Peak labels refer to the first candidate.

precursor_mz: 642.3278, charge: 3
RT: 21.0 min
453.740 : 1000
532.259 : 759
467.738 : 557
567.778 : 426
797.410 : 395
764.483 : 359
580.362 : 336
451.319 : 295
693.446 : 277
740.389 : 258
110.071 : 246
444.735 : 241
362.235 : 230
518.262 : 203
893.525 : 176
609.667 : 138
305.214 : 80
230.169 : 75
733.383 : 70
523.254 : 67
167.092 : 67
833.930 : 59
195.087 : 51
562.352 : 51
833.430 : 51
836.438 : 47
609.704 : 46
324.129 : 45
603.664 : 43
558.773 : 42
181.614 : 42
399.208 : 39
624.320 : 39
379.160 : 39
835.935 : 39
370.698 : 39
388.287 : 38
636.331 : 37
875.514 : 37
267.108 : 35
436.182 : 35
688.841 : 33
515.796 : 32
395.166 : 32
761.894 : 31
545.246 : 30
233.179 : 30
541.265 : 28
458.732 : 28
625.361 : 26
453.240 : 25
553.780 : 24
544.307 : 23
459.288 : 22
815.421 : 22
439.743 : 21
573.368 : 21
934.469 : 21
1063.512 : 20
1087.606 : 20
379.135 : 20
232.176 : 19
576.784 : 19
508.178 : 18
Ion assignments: {"y1+": 451.319, "y2+": 580.362, "y3+": 693.446, "y4+": 764.483, "y5+": 893.525, "y6++": 515.796, "y7+": 1087.606, "y7++": 544.307, "b1+": 362.235, "b2+": 459.288, "y2-H2O+": 562.352, "y5-H2O+": 875.514, "y11-H3PO4++": 733.383, "b4-H3PO4+": 625.361, "b5-H3PO4+": 740.389, "b6-H3PO4+": 797.410, "b7-H3PO4+": 934.469, "b7-H3PO4++": 467.738, "b8-H3PO4+": 1063.512, "b8-H3PO4++": 532.259, "b9-H3PO4++": 567.778, "b10-H3PO4++": 624.320, "b11-H3PO4++": 688.841, "prec-H3PO4+++": 609.667, "internal GH-CO": 167.092, "internal GH": 195.087, "internal HE": 267.108, "internal GHE": 324.129, "internal GHEA": 395.166, "imm. H": 110.071, "cleaved tag": 305.214}
ID: [TMTpro]-GPPS[Phospho]DGHEALEK[TMTpro] (0.99)
Elemental formula: C68[13C]14H132N17[15N]4O29P
Precursor mass error: +1.4 ppm
Explained intensity: 67%
Cleavages seen: 9 of 11
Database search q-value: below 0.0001
Source protein: TRIO and F-actin-binding protein (TRIOBP, Q9H2D6)
Position in protein: 2059-2070
Organism: Homo sapiens
Order not fixed by the main ion series: P3-D5

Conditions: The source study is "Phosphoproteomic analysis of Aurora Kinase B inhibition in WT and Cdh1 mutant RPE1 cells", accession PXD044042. The biological source of the sample is Homo sapiens. Sample details: strain: RPE1; material: cells; tmt mix: wild type and Cdh1 mutant, barasertib and untreated. Proteolysis: trypsin. How were the spectra acquired? On Orbitrap Eclipse, using HCD.